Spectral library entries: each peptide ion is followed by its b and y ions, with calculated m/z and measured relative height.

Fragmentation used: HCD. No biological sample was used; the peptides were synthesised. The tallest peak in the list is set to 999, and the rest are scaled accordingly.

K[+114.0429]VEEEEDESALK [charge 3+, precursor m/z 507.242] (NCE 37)
147.113	639	y1
260.197	629	y2
331.234	350	y3
342.214	360	b2
418.266	749	y4
471.256	420	b3
547.309	490	y5
600.299	410	b4
662.336	999	y6
729.341	310	b5
791.378	390	y7
920.421	50	y8
973.411	50	b7
1049.463	70	y9

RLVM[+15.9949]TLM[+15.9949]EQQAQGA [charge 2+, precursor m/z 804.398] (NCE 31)
147.076	120	y2
270.192	130	b2
275.135	470	y3
346.172	160	y4
369.261	280	b3
439.235	150	b7^2
474.231	110	y5
503.757	400	b8^2
516.296	230	b4
567.786	450	b9^2
617.344	160	b5
631.815	869	b10^2
667.334	999	b11^2
730.428	859	b6
759.874	210	b13^2
877.463	789	b7
1006.506	420	b8
1134.565	659	b9
1262.623	410	b10
1333.660	659	b11

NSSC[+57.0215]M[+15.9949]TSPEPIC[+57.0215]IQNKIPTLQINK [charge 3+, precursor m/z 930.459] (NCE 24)
202.082	235	b2
261.156	118	y2
374.240	59	y3
449.145	59	b4
502.298	59	y4
596.180	118	b5
697.228	118	b6
784.260	118	b7
785.443	118	y13^2
813.483	588	y7
890.511	353	y15^2
926.567	118	y8
1003.559	999	y17^2
1047.075	470	y18^2
1097.599	294	y19^2

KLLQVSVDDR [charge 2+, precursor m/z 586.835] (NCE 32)
175.119	220	y1
242.186	100	b2
290.146	529	y2
355.270	80	b3
405.173	50	y3
483.329	20	b4
504.241	40	y4
582.397	50	b5
591.273	370	y5
690.342	450	y6
818.400	470	y7
883.525	170	b8
931.484	999	y8
998.552	30	b9
1044.568	400	y9

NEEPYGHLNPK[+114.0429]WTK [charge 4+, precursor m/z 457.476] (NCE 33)
147.113	669	y1
244.093	340	b2
248.160	589	y2
373.135	190	b3
387.219	500	y5^2
434.240	999	y3
485.589	380	y11^3
500.782	140	y7^2
569.312	270	y8^2
597.823	210	y9^2
676.378	180	y4
679.354	400	y10^2
727.881	140	y11^2
773.430	769	y5
887.473	180	y6
1000.557	120	y7

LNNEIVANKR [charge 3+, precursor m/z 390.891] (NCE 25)
175.119	90	y1
209.132	10	y3^2
228.134	250	b2
244.651	100	y4^2
294.185	180	y5^2
303.214	40	y2
342.177	40	b3
350.727	210	y6^2
415.248	130	y7^2
417.257	140	y3
471.220	140	b4
472.270	679	y8^2
488.294	509	y4
529.291	999	y9^2
584.304	30	b5
587.362	480	y5
700.446	210	y6
829.489	70	y7

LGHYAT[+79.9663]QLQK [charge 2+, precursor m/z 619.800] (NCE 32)
147.113	490	y1
275.171	260	y2
308.172	999	b3
388.255	190	y3
471.235	260	b4
516.314	140	y4
534.747	330	y8^2
542.272	210	b5
563.258	170	y9^2
768.365	160	y6
851.345	120	b7
931.428	240	y7
964.429	140	b8